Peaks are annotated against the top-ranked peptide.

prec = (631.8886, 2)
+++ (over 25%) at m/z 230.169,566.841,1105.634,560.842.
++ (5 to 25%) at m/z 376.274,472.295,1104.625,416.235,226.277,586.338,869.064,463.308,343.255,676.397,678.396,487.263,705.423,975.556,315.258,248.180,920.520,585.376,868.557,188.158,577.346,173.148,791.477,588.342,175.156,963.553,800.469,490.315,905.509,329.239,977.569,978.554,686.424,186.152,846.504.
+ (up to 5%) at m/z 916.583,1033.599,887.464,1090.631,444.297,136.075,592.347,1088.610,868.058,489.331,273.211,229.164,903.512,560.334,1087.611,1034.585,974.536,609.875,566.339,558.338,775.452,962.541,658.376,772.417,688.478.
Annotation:
mz,ion
376.27,y1 +K(tmt)
463.31,y2 +S
577.35,y3 +N
678.40,y4 +T
791.48,y5 +L
920.52,y6 +E
343.26,b1 +(tmt)-L
472.30,b2 +E
585.38,b3 +L
686.42,b4 +T
800.47,b5 +N
315.26,a1
444.30,a2
230.17,intact tag
Best match: (tmt)-LELTNSK(tmt) 0.98
Modifications: a TMT 6/10/11-plex tag on the N-terminus and a TMT 6/10/11-plex tag on K7 | Formula: C50[13C]8H101N11[15N]2O17 | Error: -1.7 ppm | Intensity explained: 38% | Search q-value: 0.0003 | Measured neutral mass: 1261.763 Da | Residues the ladder does not order: none

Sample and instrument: The sample derives from Homo sapiens. Conditions of this sample: strain: SaOS-2; material: osteosarcoma cells; tmt mix: MST4 overexpression and empty vector control, three replicates each. The digestion used trypsin. Setup: Orbitrap Fusion, HCD.